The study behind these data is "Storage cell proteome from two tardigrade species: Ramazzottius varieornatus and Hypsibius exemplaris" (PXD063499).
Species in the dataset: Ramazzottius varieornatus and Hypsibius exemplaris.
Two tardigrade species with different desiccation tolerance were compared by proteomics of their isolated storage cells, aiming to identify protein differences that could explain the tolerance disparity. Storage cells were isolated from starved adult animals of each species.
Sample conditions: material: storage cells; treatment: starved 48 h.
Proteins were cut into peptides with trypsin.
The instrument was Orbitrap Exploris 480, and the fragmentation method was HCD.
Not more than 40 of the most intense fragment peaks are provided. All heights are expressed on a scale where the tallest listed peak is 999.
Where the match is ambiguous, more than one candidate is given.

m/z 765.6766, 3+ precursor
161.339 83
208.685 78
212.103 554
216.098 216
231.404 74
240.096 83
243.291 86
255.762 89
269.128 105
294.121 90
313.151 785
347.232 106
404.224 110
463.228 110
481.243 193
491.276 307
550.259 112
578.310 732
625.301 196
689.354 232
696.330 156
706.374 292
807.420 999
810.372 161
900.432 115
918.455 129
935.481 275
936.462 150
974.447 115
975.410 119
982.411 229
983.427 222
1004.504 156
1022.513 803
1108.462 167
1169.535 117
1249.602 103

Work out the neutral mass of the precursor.
It comes to 2294.008 Da, via (m/z − 1.00728) × 3.

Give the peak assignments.
347.232 is y3+ +TVK | 491.276 is y5+ +GS | 578.310 is y6+ +S | 706.374 is y7+ +Q | 807.420 is y8+ +T | 935.481 is y9+ +Q | 1022.513 is y10+ +S | 1169.535 is y11+ +M(+15.99) | 212.103 is b2+ +PN | 313.151 is b3+ +T | 481.243 is b5+ +PA | 625.301 is b7+ +SG | 696.330 is b8+ +A | 810.372 is b9+ +N | 982.411 is b11+ +GD | 689.354 is y7-NH3+ | 918.455 is y9-NH3+ | 1004.504 is y10-H2O+ | 1249.602 is y13-CH4SO+ | 983.427 is y21-NH3++ | 463.228 is b5-H2O+ | 550.259 is b6-H2O+ | 1108.462 is b13-H2O+ | 216.098 is internal NT

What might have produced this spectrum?
PNTPASGANGDGSM(+15.99)SQTQSGSTVK
How sure: 0.99
Runners-up: n/a